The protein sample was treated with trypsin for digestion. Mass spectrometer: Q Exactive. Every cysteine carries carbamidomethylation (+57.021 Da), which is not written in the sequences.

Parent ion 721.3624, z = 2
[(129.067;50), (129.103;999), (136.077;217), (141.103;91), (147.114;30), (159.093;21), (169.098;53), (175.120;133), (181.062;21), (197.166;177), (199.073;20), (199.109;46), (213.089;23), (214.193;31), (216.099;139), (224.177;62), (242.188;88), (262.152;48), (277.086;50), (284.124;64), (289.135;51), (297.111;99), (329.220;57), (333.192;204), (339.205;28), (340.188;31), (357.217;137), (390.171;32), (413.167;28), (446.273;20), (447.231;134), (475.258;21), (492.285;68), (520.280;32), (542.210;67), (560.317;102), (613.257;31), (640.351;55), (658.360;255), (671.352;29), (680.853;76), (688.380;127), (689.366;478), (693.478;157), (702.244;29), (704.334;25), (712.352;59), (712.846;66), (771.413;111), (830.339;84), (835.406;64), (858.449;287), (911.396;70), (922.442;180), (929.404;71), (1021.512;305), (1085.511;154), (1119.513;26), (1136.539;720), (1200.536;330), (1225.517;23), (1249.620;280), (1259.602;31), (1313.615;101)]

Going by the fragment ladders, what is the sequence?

The precursor m/z of 721.3624 at charge 2+ translates to a neutral mass of 1440.710 Da.

The y series goes from the C-terminus, and its starting value is water plus a proton (19.018):
y1 175.120: +156.102 = R
y2 262.152: +87.032 = S
y3 333.192: +71.040 = A
y4 447.231: +114.039 = N
y5 560.317: +113.086 = L/I
y6 688.380: +128.063 = Q
y7 835.406: +147.026 = M(+15.99)
y8 922.442: +87.036 = S
y9 1085.511: +163.069 = Y
y10 1200.536: +115.025 = D
y11 1313.615: +113.079 = L/I
Delta mass, final y ion to intact peptide (MH+): 128.10 = K

Reading the b ions from the N-terminus, with a proton (1.007) as the start:
b2 242.188: +241.181 = possibly K + L/I
b3 357.217: +115.029 = D
b4 520.280: +163.063 = Y

The match is the peptide KIDYSM(ox)QLNASR. Its calculated mass is 1440.703 Da. The masses do not tell L from I, so that choice is not read from the ladders.

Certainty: 99%
Fragment assignments: 1136.54 -> y10-CH4SO+; 689.37 -> parent-CH4SO++; 1200.54 -> y10+; 1021.51 -> y9-CH4SO+; 858.45 -> y8-CH4SO+; 1249.62 -> y11-CH4SO+; 136.08 -> imm Y; 333.19 -> y3+; 922.44 -> y8+; 1085.51 -> y9+; 357.22 -> b3+; 447.23 -> y4+; 175.12 -> y1+; 688.38 -> y6+; 771.41 -> y7-CH4SO+; 560.32 -> y5+; 1313.62 -> y11+; 242.19 -> b2+; 492.29 -> a4+; 712.85 -> parent-NH3++; 835.41 -> y7+; 224.18 -> b2-H2O+; 712.35 -> parent-H2O++; 329.22 -> a3+; 262.15 -> y2+; 520.28 -> b4+; 340.19 -> b3-NH3+; 214.19 -> a2+; 671.35 -> y6-NH3+; 339.21 -> b3-H2O+